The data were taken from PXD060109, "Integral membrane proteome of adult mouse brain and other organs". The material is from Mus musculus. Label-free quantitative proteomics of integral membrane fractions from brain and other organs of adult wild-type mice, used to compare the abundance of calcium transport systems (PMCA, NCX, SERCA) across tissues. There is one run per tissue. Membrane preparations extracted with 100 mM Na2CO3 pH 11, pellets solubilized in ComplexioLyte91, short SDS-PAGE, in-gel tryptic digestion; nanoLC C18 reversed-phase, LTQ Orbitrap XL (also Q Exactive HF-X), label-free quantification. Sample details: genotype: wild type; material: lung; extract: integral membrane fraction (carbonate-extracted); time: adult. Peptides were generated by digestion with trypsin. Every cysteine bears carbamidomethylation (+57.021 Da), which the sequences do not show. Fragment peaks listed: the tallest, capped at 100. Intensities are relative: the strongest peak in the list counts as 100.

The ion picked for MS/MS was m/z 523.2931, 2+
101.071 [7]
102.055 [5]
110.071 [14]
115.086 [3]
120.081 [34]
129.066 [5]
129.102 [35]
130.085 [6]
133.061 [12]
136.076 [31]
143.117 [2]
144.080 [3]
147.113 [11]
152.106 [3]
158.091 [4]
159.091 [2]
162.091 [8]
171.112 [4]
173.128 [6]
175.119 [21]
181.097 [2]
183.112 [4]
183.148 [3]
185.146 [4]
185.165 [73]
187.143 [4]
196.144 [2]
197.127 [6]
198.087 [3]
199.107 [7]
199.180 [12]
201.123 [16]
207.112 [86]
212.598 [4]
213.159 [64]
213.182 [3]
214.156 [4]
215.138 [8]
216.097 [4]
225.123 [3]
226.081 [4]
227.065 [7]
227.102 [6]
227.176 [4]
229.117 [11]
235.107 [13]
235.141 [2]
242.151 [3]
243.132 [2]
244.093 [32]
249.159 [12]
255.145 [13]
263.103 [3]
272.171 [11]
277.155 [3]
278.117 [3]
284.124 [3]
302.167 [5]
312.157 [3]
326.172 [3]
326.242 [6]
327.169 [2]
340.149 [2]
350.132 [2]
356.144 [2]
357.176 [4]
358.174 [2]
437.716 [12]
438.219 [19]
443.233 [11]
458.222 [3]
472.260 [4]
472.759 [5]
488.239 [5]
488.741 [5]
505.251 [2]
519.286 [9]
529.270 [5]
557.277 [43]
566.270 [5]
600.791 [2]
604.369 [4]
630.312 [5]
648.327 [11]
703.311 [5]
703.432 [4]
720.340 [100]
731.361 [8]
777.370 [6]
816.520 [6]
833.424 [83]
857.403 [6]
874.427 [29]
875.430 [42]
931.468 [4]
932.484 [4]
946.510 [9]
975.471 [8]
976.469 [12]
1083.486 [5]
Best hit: VLIYNGNPR 99%
Molecular formula: C47H76N14O13; Calculated mass: 1044.5716 Da; Intensity explained: 43%; Bond coverage: 7 of 8; Protein match: Integrin alpha-8 (Itga8, A2ARA8); Position in protein: 418-426; Organism: Mus musculus; Measured neutral mass: 1044.572 Da; Order taken from the database: G6-N7
Fragment ions: Y immonium 136.076; y1-NH3 158.091; y1 175.119; a2 185.165; LI-CO internal 199.180; b2 213.159; LI internal 227.176; IY-CO internal 249.159; y2-NH3 255.145; y2 272.171; IY internal 277.155; b3 326.242; y4 443.233; y5 557.277; y6-NH3 703.311; y6 720.340; y7 833.424; y8 946.510